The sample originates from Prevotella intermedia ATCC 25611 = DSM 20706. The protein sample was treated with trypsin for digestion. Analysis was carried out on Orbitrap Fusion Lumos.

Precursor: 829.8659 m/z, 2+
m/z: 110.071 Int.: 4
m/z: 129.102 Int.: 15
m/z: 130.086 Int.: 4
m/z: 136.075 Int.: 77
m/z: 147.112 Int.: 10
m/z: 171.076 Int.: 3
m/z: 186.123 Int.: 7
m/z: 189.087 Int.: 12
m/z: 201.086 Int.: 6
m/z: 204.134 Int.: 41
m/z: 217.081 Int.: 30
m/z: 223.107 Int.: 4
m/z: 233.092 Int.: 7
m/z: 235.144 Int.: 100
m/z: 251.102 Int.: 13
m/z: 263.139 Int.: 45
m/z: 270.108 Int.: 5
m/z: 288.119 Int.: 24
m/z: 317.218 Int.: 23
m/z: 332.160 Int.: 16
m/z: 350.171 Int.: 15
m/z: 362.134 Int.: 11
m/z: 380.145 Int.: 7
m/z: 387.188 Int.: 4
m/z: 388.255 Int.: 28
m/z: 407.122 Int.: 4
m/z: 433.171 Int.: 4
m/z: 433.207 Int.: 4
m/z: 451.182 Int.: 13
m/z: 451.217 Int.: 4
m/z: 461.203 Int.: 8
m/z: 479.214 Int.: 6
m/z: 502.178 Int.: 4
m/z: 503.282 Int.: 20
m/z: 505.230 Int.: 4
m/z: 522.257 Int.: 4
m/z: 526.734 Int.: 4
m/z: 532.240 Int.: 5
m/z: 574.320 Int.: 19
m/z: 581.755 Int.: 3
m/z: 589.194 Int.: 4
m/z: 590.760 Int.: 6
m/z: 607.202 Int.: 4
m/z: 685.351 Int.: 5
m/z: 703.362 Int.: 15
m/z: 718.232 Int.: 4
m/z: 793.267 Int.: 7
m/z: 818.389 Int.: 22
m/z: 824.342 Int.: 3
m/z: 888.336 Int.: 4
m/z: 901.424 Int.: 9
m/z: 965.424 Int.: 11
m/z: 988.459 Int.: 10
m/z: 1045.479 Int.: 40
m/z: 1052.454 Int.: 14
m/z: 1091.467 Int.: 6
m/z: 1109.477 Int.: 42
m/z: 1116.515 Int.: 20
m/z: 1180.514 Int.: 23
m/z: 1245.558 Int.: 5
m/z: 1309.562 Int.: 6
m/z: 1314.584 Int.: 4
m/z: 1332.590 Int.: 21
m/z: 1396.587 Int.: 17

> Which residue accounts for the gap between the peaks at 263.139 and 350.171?
The residue mass of serine (S) is 87.032, which matches the gap of 87.032.

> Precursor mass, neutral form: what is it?
(m/z − 1.00728) × 2 = 1657.717 Da.

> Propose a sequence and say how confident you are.
VYSEAGSM[+15.9949]DEADALGK (near certain, 99%)

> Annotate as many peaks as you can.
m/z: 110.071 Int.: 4 [?]
m/z: 129.102 Int.: 15 [y1-H2O+]
m/z: 130.086 Int.: 4 [y1-NH3+]
m/z: 136.075 Int.: 77 [Y immonium]
m/z: 147.112 Int.: 10 [y1+]
m/z: 171.076 Int.: 3 [?]
m/z: 186.123 Int.: 7 [y2-H2O+]
m/z: 189.087 Int.: 12 [internal SE-CO]
m/z: 201.086 Int.: 6 [internal EA]
m/z: 204.134 Int.: 41 [y2+]
m/z: 217.081 Int.: 30 [internal SE]
m/z: 223.107 Int.: 4 [internal YS-CO]
m/z: 233.092 Int.: 7 [internal YS-H2O]
m/z: 235.144 Int.: 100 [a2+]
m/z: 251.102 Int.: 13 [internal YS]
m/z: 263.139 Int.: 45 [b2+]
m/z: 270.108 Int.: 5 [internal SEA-H2O]
m/z: 288.119 Int.: 24 [internal SEA]
m/z: 317.218 Int.: 23 [y3+]
m/z: 332.160 Int.: 16 [b3-H2O+]
m/z: 350.171 Int.: 15 [b3+]
m/z: 362.134 Int.: 11 [internal YSE-H2O]
m/z: 380.145 Int.: 7 [internal YSE]
m/z: 387.188 Int.: 4 [?]
m/z: 388.255 Int.: 28 [y4+]
m/z: 407.122 Int.: 4 [internal GSM[+15.9949]D]
m/z: 433.171 Int.: 4 [?]
m/z: 433.207 Int.: 4 [?]
m/z: 451.182 Int.: 13 [internal YSEA]
m/z: 451.217 Int.: 4 [a4+]
m/z: 461.203 Int.: 8 [b4-H2O+]
m/z: 479.214 Int.: 6 [b4+]
m/z: 502.178 Int.: 4 [?]
m/z: 503.282 Int.: 20 [y5+]
m/z: 505.230 Int.: 4 [?]
m/z: 522.257 Int.: 4 [?]
m/z: 526.734 Int.: 4 [y10++]
m/z: 532.240 Int.: 5 [b5-H2O+]
m/z: 574.320 Int.: 19 [y6+]
m/z: 581.755 Int.: 3 [y12-H2O++]
m/z: 589.194 Int.: 4 [?]
m/z: 590.760 Int.: 6 [y12++]
m/z: 607.202 Int.: 4 [?]
m/z: 685.351 Int.: 5 [y7-H2O+]
m/z: 703.362 Int.: 15 [y7+]
m/z: 718.232 Int.: 4 [?]
m/z: 793.267 Int.: 7 [?]
m/z: 818.389 Int.: 22 [y8+]
m/z: 824.342 Int.: 3 [?]
m/z: 888.336 Int.: 4 [?]
m/z: 901.424 Int.: 9 [y9-CH4SO+]
m/z: 965.424 Int.: 11 [y9+]
m/z: 988.459 Int.: 10 [y10-CH4SO+]
m/z: 1045.479 Int.: 40 [y11-CH4SO+]
m/z: 1052.454 Int.: 14 [y10+]
m/z: 1091.467 Int.: 6 [y11-H2O+]
m/z: 1109.477 Int.: 42 [y11+]
m/z: 1116.515 Int.: 20 [y12-CH4SO+]
m/z: 1180.514 Int.: 23 [y12+]
m/z: 1245.558 Int.: 5 [y13-CH4SO+]
m/z: 1309.562 Int.: 6 [y13+]
m/z: 1314.584 Int.: 4 [?]
m/z: 1332.590 Int.: 21 [y14-CH4SO+]
m/z: 1396.587 Int.: 17 [y14+]